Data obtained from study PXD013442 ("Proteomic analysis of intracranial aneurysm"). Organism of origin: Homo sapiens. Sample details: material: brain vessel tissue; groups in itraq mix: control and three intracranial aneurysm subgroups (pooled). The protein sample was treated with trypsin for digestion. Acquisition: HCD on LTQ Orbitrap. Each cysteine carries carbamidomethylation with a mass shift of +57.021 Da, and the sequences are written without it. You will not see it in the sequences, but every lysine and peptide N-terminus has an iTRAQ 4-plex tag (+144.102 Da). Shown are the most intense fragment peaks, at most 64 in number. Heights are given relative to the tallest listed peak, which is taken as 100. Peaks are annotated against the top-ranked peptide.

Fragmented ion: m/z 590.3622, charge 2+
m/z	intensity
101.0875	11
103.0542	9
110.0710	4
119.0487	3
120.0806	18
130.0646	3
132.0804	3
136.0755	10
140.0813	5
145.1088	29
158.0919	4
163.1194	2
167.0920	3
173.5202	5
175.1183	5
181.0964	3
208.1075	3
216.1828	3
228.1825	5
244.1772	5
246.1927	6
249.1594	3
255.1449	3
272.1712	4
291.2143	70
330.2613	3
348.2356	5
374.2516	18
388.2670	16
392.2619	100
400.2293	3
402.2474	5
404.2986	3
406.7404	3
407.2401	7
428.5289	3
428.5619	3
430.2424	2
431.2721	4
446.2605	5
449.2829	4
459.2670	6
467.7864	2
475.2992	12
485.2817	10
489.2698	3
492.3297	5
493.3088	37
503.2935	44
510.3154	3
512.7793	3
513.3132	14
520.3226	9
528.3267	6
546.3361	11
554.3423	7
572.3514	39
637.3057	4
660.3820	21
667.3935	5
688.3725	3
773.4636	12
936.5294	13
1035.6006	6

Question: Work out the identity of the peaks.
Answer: cleaved tag at 145.1088; y5 at 660.3820; immonium F at 120.0806; y4 at 513.3132; y7 at 936.5294; y6 at 773.4636; immonium Y at 136.0755; b3 at 520.3226; b2 at 407.2401; b4 at 667.3935; a3 at 492.3297; y1 at 175.1183; b1 at 244.1772; y2 at 272.1712; y1-NH3 at 158.0919; y3 at 400.2293; a1 at 216.1828; y2-NH3 at 255.1449

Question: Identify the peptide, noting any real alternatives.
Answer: VYLFLQPR
Probability correct: 90%

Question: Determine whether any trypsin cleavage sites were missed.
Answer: Zero.

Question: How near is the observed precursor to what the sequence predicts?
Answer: theoretical_mz=590.3540; error=+14.0 ppm.

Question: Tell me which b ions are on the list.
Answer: b1, b2, b3 and b4.